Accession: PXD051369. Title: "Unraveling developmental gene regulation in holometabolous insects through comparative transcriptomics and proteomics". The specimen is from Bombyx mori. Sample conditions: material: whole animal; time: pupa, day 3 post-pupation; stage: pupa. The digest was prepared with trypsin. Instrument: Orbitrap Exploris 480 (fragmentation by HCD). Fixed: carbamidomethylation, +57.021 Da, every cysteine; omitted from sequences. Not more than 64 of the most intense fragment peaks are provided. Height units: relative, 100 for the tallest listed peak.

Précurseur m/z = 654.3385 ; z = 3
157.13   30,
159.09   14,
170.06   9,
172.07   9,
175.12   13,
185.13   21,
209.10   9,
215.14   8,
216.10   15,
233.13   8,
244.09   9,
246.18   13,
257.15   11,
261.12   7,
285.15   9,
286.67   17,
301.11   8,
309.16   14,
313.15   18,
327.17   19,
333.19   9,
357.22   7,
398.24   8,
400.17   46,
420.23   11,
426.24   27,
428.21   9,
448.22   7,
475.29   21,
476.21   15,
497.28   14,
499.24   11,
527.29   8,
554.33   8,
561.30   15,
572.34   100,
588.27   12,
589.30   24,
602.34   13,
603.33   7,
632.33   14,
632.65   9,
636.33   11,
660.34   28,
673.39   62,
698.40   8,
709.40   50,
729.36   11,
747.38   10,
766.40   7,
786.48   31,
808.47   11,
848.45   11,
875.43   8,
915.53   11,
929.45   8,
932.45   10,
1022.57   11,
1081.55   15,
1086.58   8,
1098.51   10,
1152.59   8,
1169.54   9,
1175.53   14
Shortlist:
- YPSGAIASQGNELTPTQVK | 99%
Monoisotopic mass: 1959.9902 Da; Precursor error: +1.8 ppm; Intensity explained: 62%; Backbone bonds with an ion: 12 of 18; Source protein: Uncharacterized protein (101745703, A0A8R2AF86)
Peak assignments: 157.13 -> internal-AI-CO, 172.07 -> internal-GN, 185.13 -> internal-AI, 215.14 -> internal-LT, 216.10 -> internal-SQ, 233.13 -> a2, 244.09 -> internal-NE, 246.18 -> y2, 261.12 -> b2, 286.67 -> y5^2, 309.16 -> internal-PTQ-H2O, 313.15 -> internal-PSGA, 327.17 -> internal-PTQ, 357.22 -> y3-NH3, 426.24 -> internal-PTQV, 428.21 -> internal-TPTQ, 448.22 -> a5, 475.29 -> y4, 476.21 -> b5, 497.28 -> internal-PSGAIA, 554.33 -> y5-H2O, 561.30 -> a6, 572.34 -> y5, 589.30 -> b6, 660.34 -> b7, 673.39 -> y6, 729.36 -> b8-H2O, 786.48 -> y7, 875.43 -> b9, 915.53 -> y8, 932.45 -> b10, 1086.58 -> y10, 1175.53 -> b12